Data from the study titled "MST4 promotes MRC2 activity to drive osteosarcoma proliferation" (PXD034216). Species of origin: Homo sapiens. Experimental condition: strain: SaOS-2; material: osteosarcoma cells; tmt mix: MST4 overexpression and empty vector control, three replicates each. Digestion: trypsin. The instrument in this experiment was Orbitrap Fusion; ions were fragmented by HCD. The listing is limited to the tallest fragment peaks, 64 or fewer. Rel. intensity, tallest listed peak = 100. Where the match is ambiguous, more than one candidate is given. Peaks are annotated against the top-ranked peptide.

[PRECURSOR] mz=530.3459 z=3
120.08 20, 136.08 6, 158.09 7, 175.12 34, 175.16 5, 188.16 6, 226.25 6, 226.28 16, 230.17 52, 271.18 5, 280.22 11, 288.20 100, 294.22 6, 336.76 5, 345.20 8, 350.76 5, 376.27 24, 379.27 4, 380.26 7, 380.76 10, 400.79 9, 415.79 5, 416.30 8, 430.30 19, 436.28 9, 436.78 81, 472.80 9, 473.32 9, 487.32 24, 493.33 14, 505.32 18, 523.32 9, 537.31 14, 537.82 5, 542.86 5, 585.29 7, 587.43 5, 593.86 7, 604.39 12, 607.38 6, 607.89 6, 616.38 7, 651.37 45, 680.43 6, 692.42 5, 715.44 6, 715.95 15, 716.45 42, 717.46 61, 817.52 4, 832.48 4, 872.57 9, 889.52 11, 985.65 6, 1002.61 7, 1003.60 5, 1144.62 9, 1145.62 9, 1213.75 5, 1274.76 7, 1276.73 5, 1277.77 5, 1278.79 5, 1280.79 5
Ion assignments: 376.27 = y1 | 505.32 = y2 | 604.39 = y3 | 717.46 = y4 | 832.48 = y5 | 889.52 = y6 | 1002.61 = y7 | 587.43 = b1 | 294.22 = b1^2+ | 350.76 = b2^2+ | 379.27 = b3^2+ | 872.57 = b4 | 436.78 = b4^2+ | 985.65 = b5 | 493.33 = b5^2+ | 542.86 = b6^2+ | 1213.75 = b7 | 607.38 = b7^2+ | 487.32 = y2-H2O | 230.17 = cleaved tag
Candidate sequences:
#1 (+229.16)-K(+229.16)LGDLVEK(+229.16) | 99%
Chemical formula: C64[13C]12H132N13[15N]3O19
Calculated mass: 1588.0168 Da
Mass error: -0.6 ppm
Explained intensity: 40%
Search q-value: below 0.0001
Measured neutral mass: 1588.016 Da